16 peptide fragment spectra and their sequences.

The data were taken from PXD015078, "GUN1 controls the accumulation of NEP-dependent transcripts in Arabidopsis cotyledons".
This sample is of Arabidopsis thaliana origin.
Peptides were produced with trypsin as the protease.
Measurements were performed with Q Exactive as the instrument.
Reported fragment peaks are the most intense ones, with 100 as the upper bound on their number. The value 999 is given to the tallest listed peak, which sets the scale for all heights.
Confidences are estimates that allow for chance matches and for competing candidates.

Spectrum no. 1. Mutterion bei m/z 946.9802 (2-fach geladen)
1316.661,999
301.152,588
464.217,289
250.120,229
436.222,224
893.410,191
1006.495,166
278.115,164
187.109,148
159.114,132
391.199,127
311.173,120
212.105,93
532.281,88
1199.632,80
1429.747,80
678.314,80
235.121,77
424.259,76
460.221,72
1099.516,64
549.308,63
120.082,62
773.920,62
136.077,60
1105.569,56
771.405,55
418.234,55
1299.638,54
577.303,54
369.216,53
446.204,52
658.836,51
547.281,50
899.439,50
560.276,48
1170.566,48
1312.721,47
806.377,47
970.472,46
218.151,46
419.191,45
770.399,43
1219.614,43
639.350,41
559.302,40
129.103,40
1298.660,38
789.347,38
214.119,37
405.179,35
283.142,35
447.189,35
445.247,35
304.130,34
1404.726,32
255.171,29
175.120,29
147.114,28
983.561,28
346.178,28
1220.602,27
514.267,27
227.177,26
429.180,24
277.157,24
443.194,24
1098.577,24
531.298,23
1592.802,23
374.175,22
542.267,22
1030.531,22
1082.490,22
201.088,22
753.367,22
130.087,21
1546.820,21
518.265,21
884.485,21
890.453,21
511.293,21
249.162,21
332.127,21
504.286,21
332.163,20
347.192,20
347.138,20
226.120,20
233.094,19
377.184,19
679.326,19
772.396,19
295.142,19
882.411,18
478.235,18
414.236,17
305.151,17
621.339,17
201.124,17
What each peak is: 129.103 y1-H2O, 130.087 y1-NH3, 136.077 imm. Y, 147.114 y1, 159.114 a2, 187.109 b2, 201.088 int EA, 201.124 y2-NH3, 212.105 int PN, 214.119 int VN, 218.151 y2, 249.162 int YL-CO, 250.120 int NY-CO, 277.157 int YL, 278.115 int NY, 283.142 b3-H2O, 301.152 b3, 311.173 int PNV, 332.127 int MEA, 347.138 int SQM, 347.192 y3, 377.184 int VNY, 391.199 int NYL, 414.236 int NVLS, 418.234 y4, 424.259 int LPNV, 436.222 a4, 446.204 b4-H2O, 447.189 b4-NH3, 464.217 b4, 511.293 int PNVLS, 547.281 y5, 549.308 a5, 560.276 b5-NH3, 577.303 b5, 639.350 int PNVLSQ, 658.836 y12++, 678.314 y6, 770.399 b7-H2O, 789.347 y7-NH3, 806.377 y7, 893.410 y8, 1006.495 y9, 1105.569 y10, 1219.614 y11, 1298.660 y12-H2O, 1299.638 y12-NH3, 1316.661 y12, 1429.747 y13, 1592.802 y14
Best match: SVNYLPNVLSQMEAEAK
Posterior probability: 99%

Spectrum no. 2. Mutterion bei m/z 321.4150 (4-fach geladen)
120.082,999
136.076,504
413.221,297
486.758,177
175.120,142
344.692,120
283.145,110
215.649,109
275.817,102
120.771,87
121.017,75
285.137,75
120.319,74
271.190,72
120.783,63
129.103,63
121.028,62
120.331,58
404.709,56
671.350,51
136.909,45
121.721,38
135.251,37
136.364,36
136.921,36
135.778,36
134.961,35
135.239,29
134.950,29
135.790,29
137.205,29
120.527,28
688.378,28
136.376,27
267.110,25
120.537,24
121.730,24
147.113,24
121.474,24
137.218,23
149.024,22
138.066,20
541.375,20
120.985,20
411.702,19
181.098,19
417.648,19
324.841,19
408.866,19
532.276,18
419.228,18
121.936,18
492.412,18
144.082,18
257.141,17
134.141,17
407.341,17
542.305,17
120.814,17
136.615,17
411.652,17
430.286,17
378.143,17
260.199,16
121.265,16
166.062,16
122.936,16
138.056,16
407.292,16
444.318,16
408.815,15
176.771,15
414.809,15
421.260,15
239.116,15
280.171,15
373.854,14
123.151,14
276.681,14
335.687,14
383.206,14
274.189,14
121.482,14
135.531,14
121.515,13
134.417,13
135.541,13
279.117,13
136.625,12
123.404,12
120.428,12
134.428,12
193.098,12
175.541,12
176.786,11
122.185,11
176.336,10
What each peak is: 120.082 imm. F, 136.076 imm. Y, 175.120 y1, 215.649 y3++, 239.116 int HE-CO, 257.141 int FH-CO, 267.110 int HE, 275.817 y6+++, 280.171 y4++, 283.145 a2, 285.137 int FH, 324.841 y7+++, 335.687 y5-H2O++, 344.692 y5++, 404.709 y6-NH3++, 413.221 y6++, 430.286 y3, 486.758 y7++, 542.305 y4-NH3, 671.350 y5-NH3, 688.378 y5
Best match: FYFHEEVRR
Posterior probability: 99%

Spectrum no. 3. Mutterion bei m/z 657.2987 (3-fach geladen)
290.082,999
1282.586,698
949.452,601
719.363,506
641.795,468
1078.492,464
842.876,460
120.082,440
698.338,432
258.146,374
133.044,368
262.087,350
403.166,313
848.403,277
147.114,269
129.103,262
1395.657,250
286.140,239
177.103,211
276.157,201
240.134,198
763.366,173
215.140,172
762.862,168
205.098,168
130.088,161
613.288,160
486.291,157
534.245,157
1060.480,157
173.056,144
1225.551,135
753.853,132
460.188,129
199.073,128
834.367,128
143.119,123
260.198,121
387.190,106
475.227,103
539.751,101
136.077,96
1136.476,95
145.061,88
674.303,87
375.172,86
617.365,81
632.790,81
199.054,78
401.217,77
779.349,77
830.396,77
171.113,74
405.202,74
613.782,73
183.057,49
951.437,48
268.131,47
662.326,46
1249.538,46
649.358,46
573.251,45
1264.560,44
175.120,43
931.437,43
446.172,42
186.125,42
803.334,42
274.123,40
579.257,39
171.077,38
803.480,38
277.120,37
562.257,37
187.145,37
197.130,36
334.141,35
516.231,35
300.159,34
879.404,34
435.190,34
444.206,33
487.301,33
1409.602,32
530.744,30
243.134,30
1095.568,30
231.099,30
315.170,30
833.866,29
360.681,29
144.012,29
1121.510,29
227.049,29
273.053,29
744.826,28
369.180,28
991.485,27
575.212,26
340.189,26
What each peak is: 120.082 imm. F, 129.103 y1-H2O, 130.088 y1-NH3, 133.044 imm. C(cam), 143.119 int GI-CO, 145.061 a2, 147.114 y1, 171.113 int GI, 173.056 b2, 177.103 int GF-CO, 186.125 int GK, 205.098 int GF, 215.140 int EI-CO, 231.099 int ET, 243.134 int EI, 258.146 a3, 262.087 int C(+57.02)E-CO, 268.131 b3-H2O, 274.123 int IC(+57.02), 276.157 y2, 277.120 int FE, 286.140 b3, 290.082 int C(+57.02)E, 300.159 int EIG, 315.170 int EGK, 334.141 int GFE, 387.190 y3-H2O, 403.166 int IC(+57.02)E, 405.202 y3, 435.190 int GFET, 446.172 b4, 460.188 int GIC(+57.02)E, 475.227 y8++, 516.231 y4-H2O, 530.744 y9-H2O++, 534.245 y4, 539.751 y9++, 562.257 y14+++, 575.212 b5, 613.288 y10++, 632.790 y11-H2O++, 641.795 y11++, 662.326 y5, 698.338 y12++, 719.363 y6, 753.853 y13-H2O++, 762.862 y13++, 763.366 y13++ iso1, 830.396 y7-H2O, 833.866 y14-H2O++, 834.367 y14-NH3++, 842.876 y14++, 848.403 y7, 931.437 y8-H2O, 949.452 y8, 1060.480 y9-H2O, 1078.492 y9, 1225.551 y10, 1264.560 y11-H2O, 1282.586 y11, 1395.657 y12
Best match: DGIC(+57.02)EIGFETEGKEEEK
Posterior probability: 99%

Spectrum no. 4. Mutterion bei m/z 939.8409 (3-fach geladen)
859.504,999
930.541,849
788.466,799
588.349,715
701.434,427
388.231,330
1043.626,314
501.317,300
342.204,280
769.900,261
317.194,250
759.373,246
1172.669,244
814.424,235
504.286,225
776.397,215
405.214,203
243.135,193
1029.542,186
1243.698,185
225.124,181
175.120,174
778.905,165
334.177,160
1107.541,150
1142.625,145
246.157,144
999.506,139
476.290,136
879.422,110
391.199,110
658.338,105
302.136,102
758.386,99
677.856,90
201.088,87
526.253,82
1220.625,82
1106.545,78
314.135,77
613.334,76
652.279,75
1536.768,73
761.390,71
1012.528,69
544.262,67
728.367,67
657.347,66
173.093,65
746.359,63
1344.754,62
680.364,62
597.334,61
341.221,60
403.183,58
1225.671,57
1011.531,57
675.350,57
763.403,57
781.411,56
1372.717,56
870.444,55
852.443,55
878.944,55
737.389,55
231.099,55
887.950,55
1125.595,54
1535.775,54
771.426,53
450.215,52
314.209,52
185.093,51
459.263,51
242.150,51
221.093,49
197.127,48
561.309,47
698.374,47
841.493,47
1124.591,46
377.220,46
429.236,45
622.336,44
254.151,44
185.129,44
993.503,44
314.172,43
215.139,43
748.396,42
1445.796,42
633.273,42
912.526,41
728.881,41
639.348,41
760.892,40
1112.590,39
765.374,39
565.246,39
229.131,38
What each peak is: 173.093 int TA, 175.120 y1, 185.129 int IA, 201.088 int AE, 215.139 int LT, 221.093 b2, 225.124 int EL-H2O, 229.131 y2-NH3, 231.099 int TE, 242.150 int GIA, 243.135 int EL, 246.157 y2, 254.151 int PGV, 302.136 int TAE, 314.172 int AEL, 314.209 int VLT, 317.194 y3, 334.177 b3, 341.221 int GIAV, 377.220 a4, 388.231 y4, 403.183 int ETTA, 405.214 b4, 476.290 a5, 501.317 y5, 504.286 b5, 561.309 b6, 588.349 y6, 675.350 b7, 701.434 y7, 758.386 b8-H2O, 759.373 b8-NH3, 776.397 b8, 788.466 y8, 841.493 y9-H2O, 859.504 y9, 912.526 y10-H2O, 930.541 y10, 1011.531 b11-H2O, 1012.528 b11-H2O iso1, 1029.542 b11, 1043.626 y11, 1125.595 b12-NH3, 1142.625 b12, 1172.669 y12, 1225.671 b13-H2O, 1243.698 y13, 1344.754 y14, 1372.717 b14, 1445.796 y15
Best match: YGIAVGNTPGVLTETTAELAASLSLAAAR
Posterior probability: 99%

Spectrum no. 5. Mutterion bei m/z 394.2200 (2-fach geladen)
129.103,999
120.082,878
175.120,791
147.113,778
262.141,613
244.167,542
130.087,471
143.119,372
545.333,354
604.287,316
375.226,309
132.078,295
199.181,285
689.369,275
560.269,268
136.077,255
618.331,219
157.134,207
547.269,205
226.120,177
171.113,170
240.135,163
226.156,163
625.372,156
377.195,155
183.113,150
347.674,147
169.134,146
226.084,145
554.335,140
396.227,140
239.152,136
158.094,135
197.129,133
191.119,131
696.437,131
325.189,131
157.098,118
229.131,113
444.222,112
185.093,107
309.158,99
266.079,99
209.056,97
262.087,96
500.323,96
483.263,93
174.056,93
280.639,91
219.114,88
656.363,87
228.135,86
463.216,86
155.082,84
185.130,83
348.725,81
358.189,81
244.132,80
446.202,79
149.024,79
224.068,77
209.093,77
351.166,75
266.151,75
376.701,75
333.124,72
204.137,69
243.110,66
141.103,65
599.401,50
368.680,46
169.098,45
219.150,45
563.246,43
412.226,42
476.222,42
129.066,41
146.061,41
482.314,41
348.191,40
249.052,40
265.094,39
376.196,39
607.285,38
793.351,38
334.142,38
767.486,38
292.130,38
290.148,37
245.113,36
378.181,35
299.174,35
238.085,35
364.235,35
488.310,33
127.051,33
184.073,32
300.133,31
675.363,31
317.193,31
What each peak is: 129.103 y1-H2O, 130.087 y1-NH3, 147.113 y1, 226.084 b2-NH3, 243.110 b2, 244.132 y2-H2O, 245.113 y2-NH3, 262.141 y2, 300.133 b3, 375.226 y3, 488.310 y4, 545.333 y5, 656.363 y6-NH3
Best match: NQGLIDK
Posterior probability: 98%

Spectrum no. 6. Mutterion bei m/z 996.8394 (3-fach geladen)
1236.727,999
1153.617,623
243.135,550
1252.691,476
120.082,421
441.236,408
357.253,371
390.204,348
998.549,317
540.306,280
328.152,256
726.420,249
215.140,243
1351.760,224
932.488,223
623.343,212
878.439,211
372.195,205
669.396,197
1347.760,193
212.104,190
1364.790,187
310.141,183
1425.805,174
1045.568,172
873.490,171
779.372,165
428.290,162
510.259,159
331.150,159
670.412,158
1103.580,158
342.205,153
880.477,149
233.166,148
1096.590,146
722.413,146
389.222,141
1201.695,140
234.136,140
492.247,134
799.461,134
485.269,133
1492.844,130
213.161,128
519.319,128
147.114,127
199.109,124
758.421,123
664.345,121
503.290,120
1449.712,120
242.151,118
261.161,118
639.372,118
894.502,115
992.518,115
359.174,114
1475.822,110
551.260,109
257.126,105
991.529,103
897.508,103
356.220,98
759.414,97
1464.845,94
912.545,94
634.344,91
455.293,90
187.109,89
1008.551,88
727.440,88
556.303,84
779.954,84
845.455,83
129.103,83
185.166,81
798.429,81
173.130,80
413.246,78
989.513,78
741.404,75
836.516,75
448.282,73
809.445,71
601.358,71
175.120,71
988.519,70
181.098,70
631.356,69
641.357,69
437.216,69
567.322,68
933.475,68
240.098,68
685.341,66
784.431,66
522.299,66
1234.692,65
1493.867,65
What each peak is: 120.082 imm. F, 129.103 y1-H2O, 147.114 y1, 215.140 a2, 243.135 b2, 356.220 b3, 357.253 y3, 485.269 b4, 669.396 y6, 726.420 y7, 798.429 b7, 873.490 y8, 878.439 y24+++, 1103.580 y10, 1449.712 y13
Best match: LEIELAEVEM(+15.99)PGLVSC(+57.02)VTEFGPSQPLK
Posterior probability: 90%

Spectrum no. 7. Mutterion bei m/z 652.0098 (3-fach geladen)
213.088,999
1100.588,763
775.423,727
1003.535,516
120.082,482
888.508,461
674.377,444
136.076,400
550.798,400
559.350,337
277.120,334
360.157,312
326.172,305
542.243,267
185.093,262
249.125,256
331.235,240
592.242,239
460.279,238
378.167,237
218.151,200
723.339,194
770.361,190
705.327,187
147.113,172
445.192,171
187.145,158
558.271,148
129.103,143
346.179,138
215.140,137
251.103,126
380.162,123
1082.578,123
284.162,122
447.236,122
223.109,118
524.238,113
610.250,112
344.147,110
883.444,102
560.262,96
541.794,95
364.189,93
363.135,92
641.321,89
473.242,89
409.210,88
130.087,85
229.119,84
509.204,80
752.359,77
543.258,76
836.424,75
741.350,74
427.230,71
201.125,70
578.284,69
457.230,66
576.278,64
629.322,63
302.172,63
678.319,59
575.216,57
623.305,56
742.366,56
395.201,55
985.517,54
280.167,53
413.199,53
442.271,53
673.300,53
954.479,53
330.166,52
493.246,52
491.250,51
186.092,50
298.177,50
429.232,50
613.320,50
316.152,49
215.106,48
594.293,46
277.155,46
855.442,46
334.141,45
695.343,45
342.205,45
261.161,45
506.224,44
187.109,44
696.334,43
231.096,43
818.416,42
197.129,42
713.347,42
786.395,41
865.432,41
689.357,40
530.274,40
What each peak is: 120.082 imm. F, 129.103 y1-H2O, 130.087 y1-NH3, 136.076 imm. Y, 147.113 y1, 185.093 int PD-CO, 187.145 int TL-CO, 197.129 int TL-H2O, 201.125 y2-NH3, 213.088 int PD, 215.140 int TL, 218.151 y2, 223.109 int SY-CO, 229.119 int DL, 249.125 a2, 251.103 int SY, 277.120 b2, 277.155 int YL, 284.162 int TLS-H2O, 302.172 int TLS, 316.152 int TDV, 326.172 int LPD, 330.166 int DLT, 331.235 y3, 342.205 int VEL, 344.147 int DVE, 346.179 int LSY-H2O, 360.157 b3-H2O, 364.189 int LSY, 378.167 b3, 442.271 y4-H2O, 445.192 int DLTD, 457.230 int DVEL, 460.279 y4, 473.242 b4-H2O, 491.250 b4, 541.794 y10-H2O++, 550.798 y10++, 559.350 y5, 578.284 b5, 641.321 int PDLTDV, 674.377 y6, 723.339 b6-H2O, 741.350 b6, 775.423 y7, 836.424 b7-H2O, 888.508 y8, 985.517 y9-H2O, 1003.535 y9, 1082.578 y10-H2O, 1100.588 y10
Best match: FETLSYLPDLTDVELAK
Posterior probability: 99%

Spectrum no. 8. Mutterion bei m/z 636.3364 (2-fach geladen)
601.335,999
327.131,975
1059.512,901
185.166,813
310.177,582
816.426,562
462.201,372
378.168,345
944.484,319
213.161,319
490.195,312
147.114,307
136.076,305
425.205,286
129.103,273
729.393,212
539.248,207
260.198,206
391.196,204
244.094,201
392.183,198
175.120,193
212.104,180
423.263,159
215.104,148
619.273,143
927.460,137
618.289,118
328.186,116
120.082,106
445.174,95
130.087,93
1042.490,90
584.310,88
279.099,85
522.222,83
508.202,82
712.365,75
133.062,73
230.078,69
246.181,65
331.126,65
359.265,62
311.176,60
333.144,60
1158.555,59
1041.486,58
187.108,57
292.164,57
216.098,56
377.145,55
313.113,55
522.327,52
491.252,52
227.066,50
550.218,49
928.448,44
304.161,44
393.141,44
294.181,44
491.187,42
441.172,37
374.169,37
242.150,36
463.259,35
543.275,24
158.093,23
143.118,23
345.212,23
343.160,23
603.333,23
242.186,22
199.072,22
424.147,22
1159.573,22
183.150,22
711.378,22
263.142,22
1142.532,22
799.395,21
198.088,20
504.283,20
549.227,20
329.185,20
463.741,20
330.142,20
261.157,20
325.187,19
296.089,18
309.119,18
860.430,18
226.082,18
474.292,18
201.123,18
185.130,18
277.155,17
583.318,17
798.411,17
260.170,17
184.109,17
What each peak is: 158.093 y1-NH3, 175.120 y1, 185.166 a2, 187.108 int VD-CO, 198.088 int QS-H2O, 201.123 int IS, 213.161 b2, 215.104 int VD, 216.098 int QS, 244.094 int DQ, 292.164 y5-H2O++, 304.161 y2, 310.177 b3-H2O, 328.186 b3, 331.126 int DQS, 374.169 y3-NH3, 391.196 y3, 463.741 y8-H2O++, 504.283 y4, 543.275 b5, 583.318 y5-H2O, 584.310 y5-NH3, 601.335 y5, 711.378 y6-H2O, 712.365 y6-NH3, 729.393 y6, 798.411 y7-H2O, 799.395 y7-NH3, 816.426 y7, 927.460 y8-NH3, 944.484 y8, 1042.490 y9-NH3, 1059.512 y9
Best match: LVDQSQPISER
Posterior probability: 99%

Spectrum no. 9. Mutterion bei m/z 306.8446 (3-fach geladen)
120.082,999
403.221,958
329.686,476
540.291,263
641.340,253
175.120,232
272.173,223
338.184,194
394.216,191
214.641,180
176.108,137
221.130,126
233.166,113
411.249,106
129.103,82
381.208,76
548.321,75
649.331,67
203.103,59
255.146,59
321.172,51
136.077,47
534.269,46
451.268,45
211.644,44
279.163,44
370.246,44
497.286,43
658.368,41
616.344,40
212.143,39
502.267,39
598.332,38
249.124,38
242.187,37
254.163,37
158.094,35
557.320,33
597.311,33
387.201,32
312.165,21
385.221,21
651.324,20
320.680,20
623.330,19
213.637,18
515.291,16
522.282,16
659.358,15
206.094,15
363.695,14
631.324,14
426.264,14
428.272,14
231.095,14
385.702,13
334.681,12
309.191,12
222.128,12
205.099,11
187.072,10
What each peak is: 120.082 imm. F, 158.094 y1-NH3, 175.120 y1, 214.641 y3++, 221.130 int FT-CO, 233.166 a2, 249.124 int FT, 254.163 y2-H2O, 255.146 y2-NH3, 272.173 y2, 279.163 y4++, 320.680 y5-H2O++, 321.172 y5-NH3++, 329.686 y5++, 387.201 int TER, 394.216 y6-H2O++, 403.221 y6++, 411.249 y3-NH3, 428.272 y3, 534.269 int FTER, 540.291 y4-NH3, 557.320 y4, 641.340 y5-NH3, 658.368 y5
Best match: LFTERPR
Posterior probability: 99%

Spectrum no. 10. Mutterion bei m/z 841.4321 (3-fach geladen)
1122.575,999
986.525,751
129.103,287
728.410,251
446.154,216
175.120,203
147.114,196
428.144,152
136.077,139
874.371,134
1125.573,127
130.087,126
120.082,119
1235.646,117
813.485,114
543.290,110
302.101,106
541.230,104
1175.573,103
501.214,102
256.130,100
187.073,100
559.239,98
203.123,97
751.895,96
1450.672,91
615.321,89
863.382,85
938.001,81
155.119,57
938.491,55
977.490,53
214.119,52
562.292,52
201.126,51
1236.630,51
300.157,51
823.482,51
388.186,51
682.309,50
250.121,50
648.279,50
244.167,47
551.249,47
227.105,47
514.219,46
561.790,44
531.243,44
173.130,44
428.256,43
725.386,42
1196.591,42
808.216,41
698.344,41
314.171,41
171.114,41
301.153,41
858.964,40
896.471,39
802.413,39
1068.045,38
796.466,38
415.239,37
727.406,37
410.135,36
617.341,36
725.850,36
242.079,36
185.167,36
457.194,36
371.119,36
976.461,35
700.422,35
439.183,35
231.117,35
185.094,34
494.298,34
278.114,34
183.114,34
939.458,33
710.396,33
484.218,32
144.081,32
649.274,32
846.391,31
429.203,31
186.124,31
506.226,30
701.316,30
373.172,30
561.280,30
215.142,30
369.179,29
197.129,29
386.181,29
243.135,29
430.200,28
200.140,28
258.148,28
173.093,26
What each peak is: 136.077 imm. Y, 175.120 y1, 256.130 b3-H2O, 301.153 int SVN, 388.186 b4, 551.249 b5, 751.895 y13++, 802.413 y14++, 858.964 y15++, 938.001 y17++, 986.525 y18++, 1068.045 y19++
Best match: SSVNYPGTLTPLEPNRPSPQPDR
Posterior probability: 90%

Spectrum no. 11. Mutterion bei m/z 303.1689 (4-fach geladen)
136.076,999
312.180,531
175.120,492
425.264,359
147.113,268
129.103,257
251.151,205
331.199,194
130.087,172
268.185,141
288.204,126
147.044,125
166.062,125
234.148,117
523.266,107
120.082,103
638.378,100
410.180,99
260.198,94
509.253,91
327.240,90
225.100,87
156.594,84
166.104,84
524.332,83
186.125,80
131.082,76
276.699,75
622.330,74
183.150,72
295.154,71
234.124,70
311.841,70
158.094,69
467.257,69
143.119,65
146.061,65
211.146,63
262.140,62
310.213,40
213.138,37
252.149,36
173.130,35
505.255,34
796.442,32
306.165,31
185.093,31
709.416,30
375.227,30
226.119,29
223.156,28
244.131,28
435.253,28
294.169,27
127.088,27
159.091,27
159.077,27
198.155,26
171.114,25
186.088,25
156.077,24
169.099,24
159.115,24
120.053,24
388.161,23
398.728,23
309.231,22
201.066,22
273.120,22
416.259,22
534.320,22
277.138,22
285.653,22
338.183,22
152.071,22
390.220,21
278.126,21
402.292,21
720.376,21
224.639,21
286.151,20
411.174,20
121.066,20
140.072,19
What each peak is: 131.082 int SA-CO, 136.076 imm. Y, 156.594 y2++, 158.094 y1-NH3, 159.077 int SA, 175.120 y1, 186.088 int AN, 213.138 y3++, 223.156 int IH-CO, 225.100 int HS, 251.151 int IH, 273.120 int SAN, 294.169 y2-H2O, 295.154 y2-NH3, 311.841 y8+++, 312.180 y2, 338.183 int IHS, 398.728 y7++, 410.180 int HSAN, 425.264 y3, 467.257 y8++, 524.332 y4, 638.378 y5, 709.416 y6, 796.442 y7
Best match: YIHSANVLHR
Posterior probability: 99%

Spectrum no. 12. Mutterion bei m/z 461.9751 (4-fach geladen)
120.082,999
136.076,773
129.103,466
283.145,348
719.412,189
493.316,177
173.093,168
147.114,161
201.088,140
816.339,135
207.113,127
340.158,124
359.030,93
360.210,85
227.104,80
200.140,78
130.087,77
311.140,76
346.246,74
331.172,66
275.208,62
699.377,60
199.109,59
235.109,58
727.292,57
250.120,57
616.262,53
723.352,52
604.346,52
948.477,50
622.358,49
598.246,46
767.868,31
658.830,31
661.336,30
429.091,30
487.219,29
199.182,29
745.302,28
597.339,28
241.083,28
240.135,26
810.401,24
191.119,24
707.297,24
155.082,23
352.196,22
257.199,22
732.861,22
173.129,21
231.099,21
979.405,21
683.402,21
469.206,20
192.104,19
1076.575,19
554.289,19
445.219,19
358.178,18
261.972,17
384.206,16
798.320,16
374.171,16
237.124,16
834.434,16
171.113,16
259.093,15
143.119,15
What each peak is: 120.082 imm. F, 129.103 y1-H2O, 130.087 y1-NH3, 136.076 imm. Y, 147.114 y1, 173.093 int AE-CO, 199.109 int PE-CO, 200.140 int AK, 201.088 int AE, 207.113 int YA-CO, 227.104 int PE, 231.099 int EE-CO, 235.109 int YA, 241.083 int EE-H2O, 257.199 y2-H2O, 259.093 int EE, 275.208 y2, 283.145 a2, 311.140 b2, 346.246 y3, 360.210 y6++, 374.171 int PEF, 487.219 int EKND, 493.316 y4, 604.346 y5-H2O, 622.358 y5, 658.830 y11-H2O++, 719.412 y6, 723.352 y12-H2O++, 767.868 y13++, 834.434 y7, 948.477 y8, 1076.575 y9
Best match: FYAEEEKNDPEFAKK
Posterior probability: 99%

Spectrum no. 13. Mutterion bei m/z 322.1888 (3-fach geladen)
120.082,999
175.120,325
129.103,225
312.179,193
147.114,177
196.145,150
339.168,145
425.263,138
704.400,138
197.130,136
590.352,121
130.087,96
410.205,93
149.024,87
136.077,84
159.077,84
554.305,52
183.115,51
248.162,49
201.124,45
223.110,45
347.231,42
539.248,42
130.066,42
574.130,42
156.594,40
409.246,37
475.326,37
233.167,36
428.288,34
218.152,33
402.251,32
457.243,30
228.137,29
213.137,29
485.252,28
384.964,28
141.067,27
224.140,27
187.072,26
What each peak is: 120.082 imm. F, 129.103 y1-H2O, 130.087 y1-NH3, 147.114 y1, 183.115 int VT-H2O, 201.124 int VT, 228.137 int LN, 233.167 a2, 248.162 y2, 347.231 y3, 409.246 y7++, 457.243 int NDKV, 475.326 y4, 590.352 y5, 704.400 y6
Best match: FLNDKVTK
Posterior probability: 99%

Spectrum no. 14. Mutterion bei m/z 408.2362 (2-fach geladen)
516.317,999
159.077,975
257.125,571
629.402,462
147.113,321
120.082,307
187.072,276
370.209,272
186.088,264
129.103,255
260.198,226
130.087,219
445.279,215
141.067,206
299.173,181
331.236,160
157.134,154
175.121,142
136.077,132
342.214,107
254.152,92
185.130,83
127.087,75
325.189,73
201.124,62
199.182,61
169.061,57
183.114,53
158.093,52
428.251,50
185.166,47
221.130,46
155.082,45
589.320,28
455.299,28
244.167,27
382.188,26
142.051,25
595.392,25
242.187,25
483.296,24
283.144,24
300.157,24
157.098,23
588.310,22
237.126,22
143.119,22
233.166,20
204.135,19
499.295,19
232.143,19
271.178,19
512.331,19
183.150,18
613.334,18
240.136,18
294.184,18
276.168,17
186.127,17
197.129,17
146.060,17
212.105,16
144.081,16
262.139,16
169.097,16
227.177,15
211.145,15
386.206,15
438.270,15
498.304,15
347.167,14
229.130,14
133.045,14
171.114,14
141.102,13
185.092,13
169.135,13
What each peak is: 129.103 y1-H2O, 130.087 y1-NH3, 147.113 y1, 157.134 int AI-CO, 158.093 int AN-CO, 159.077 a2, 169.061 b2-H2O, 185.130 int AI, 186.088 int AN, 187.072 b2, 242.187 y2-H2O, 257.125 int ANA, 260.198 y2, 299.173 int IAN, 300.157 b3, 331.236 y3, 370.209 int AIAN, 428.251 y4-NH3, 445.279 y4, 499.295 y5-NH3, 516.317 y5, 629.402 y6
Best match: DAIANALK
Posterior probability: 99%

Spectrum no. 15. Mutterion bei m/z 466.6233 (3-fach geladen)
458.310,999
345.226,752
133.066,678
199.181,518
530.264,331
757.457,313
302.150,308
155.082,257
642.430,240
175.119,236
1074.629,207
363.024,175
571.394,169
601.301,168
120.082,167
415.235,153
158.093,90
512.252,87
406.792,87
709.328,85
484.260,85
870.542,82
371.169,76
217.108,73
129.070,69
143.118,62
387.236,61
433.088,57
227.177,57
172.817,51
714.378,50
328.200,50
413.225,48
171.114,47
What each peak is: 120.082 imm. F, 143.118 int IG-CO, 155.082 int PG, 158.093 y1-NH3, 171.114 int IG, 175.119 y1, 199.181 a2, 227.177 b2, 302.150 int PGF, 328.200 y3-NH3, 345.226 y3, 415.235 int LPGF, 458.310 y4, 530.264 int PGFLD, 571.394 y5, 601.301 int PGFLDA, 642.430 y6, 757.457 y7, 870.542 y8, 1074.629 y10
Best match: LLPGFLDAIIGIR
Posterior probability: 99%

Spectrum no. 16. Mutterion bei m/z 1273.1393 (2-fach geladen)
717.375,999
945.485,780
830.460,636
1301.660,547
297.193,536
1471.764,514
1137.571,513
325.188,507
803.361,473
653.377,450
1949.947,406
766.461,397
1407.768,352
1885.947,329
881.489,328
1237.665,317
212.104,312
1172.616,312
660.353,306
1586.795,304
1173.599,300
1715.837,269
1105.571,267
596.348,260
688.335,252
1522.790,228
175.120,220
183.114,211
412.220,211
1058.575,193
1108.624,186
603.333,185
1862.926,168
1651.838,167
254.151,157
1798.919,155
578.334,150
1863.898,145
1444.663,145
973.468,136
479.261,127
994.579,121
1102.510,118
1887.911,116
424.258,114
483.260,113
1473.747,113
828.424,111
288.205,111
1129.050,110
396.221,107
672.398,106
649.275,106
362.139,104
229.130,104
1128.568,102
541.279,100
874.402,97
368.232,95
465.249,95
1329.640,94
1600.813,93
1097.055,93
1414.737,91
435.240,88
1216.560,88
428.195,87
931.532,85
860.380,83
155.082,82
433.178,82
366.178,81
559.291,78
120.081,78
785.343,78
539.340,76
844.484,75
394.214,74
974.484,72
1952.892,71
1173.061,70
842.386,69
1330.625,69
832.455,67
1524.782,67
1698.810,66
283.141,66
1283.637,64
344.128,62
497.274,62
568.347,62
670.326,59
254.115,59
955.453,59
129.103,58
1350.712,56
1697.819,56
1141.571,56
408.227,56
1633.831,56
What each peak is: 120.081 imm. F, 155.082 int PG, 175.120 y1, 183.114 b2-H2O, 212.104 int PGG, 254.151 b3-H2O, 283.141 int APGG, 288.205 y2, 325.188 int PGGI, 408.227 b5-H2O, 412.220 int PGGIS, 435.240 y3, 465.249 b6-H2O, 483.260 b6, 559.291 int PGGISF, 568.347 a7, 578.334 b7-H2O, 596.348 b7, 603.333 y5, 653.377 y7-CH4SO, 660.353 y6, 717.375 y7, 766.461 y8-CH4SO, 830.460 y8, 881.489 y9-CH4SO, 945.485 y9, 994.579 y10-CH4SO, 1058.575 y10, 1105.571 y22-CH4SO++, 1108.624 y11-CH4SO, 1128.568 y22-H2O++, 1129.050 y22-NH3++, 1137.571 y22++, 1172.616 y11, 1237.665 y12-CH4SO, 1283.637 y12-H2O, 1301.660 y12, 1407.768 y14-CH4SO, 1414.737 y13, 1471.764 y14, 1522.790 y15-CH4SO, 1586.795 y15, 1600.813 b16, 1651.838 y16-CH4SO, 1697.819 b17-H2O, 1698.810 b17-NH3, 1715.837 b17, 1798.919 y17-CH4SO, 1862.926 y17, 1885.947 b19, 1949.947 y18
Best match: VTAPGGISFEDGIENIDIGGPAM(+15.99)IR
Posterior probability: 99%